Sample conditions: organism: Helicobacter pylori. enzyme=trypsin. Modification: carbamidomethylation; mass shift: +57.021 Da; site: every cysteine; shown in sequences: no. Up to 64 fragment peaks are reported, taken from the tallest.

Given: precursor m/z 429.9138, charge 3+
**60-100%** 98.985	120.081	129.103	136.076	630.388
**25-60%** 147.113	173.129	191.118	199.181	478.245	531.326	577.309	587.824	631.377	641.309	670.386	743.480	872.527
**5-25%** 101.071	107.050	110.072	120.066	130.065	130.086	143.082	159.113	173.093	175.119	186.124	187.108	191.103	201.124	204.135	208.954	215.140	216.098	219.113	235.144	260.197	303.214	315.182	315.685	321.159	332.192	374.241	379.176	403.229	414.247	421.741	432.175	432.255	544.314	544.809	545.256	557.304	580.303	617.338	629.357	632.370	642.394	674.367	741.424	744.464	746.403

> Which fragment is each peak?
y1 +K: 147.113
y2 +R: 303.214
y3 +E: 432.255
y4 +V: 531.326
y5 +V: 630.388
y6 +L: 743.480
y7 +E: 872.527
y9^2+ +SQ: 544.314
y10^2+ +S: 587.824
b2 +IS: 201.124
b5 +SQE: 545.256
y1-18: 129.103
y1-17: 130.086
y3-18: 414.247
b6-17: 641.309
a2: 173.129
internal-SSQE: 432.175
imm(Q): 101.071

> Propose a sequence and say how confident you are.
- ISSQELVVERK | 0.99

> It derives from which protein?
Polymer-forming cytoskeletal family protein (CV728_08170, A0A2T6VND7, Helicobacter pylori), residues 97 to 107; the same sequence is also encoded elsewhere (other genes: 21).

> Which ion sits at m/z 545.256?
m/z 545.256 = b5; the first 5 residues (ISSQE), charge 1+.

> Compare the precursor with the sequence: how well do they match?
The m/z calculates to 429.9137, so the error is +0.1 ppm.

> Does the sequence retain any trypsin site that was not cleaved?
Missed sites: 1, after R10.